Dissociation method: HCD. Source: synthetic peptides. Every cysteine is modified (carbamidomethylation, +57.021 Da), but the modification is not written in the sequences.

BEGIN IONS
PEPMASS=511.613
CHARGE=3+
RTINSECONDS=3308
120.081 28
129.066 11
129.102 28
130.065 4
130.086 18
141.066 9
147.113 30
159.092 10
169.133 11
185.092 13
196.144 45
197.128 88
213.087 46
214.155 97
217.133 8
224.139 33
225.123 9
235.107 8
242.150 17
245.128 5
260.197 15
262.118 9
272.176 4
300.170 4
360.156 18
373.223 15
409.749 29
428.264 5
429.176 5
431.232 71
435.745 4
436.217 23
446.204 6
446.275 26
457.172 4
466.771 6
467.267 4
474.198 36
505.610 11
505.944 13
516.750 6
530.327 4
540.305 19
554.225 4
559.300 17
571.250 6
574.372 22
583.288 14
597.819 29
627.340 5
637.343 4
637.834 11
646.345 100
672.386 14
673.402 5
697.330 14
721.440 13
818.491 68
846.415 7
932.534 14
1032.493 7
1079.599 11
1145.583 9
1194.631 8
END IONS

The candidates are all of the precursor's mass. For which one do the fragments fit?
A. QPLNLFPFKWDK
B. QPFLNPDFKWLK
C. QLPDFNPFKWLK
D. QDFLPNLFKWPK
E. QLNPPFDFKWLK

Result: C, QLPDFNPFKWLK.

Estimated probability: 99%
Ion assignments:
646.35	y10++
214.16	a2
431.23	y10+++
818.49	y6
213.09	internal-PD
474.20	internal-PDFN
224.14	b2-H2O
147.11	y1
597.82	y9++
409.75	y6++
120.08	imm(F)
129.10	y1-H2O
446.28	y3
436.22	b4-H2O
574.37	y4
540.31	y8++
360.16	internal-PDF
130.09	y1-NH3
242.15	b2
559.30	internal-PFKW
260.20	y2
373.22	internal-PFK
583.29	b5-H2O
672.39	internal-PFKWL
697.33	b6-H2O
932.53	y7
185.09	internal-PD-CO
721.44	y5
505.94	precursor-H2O+++ M+1
505.61	precursor-H2O+++
1079.60	y8
637.83	y10-NH3++
159.09	imm(W)
225.12	b2-NH3
262.12	internal-FN
1194.63	y9
217.13	internal-PF-CO
466.77	y7++
571.25	internal-PDFNP
245.13	internal-PF
428.26	y3-H2O
637.34	y10-H2O++
300.17	internal-WL
272.18	internal-WL-CO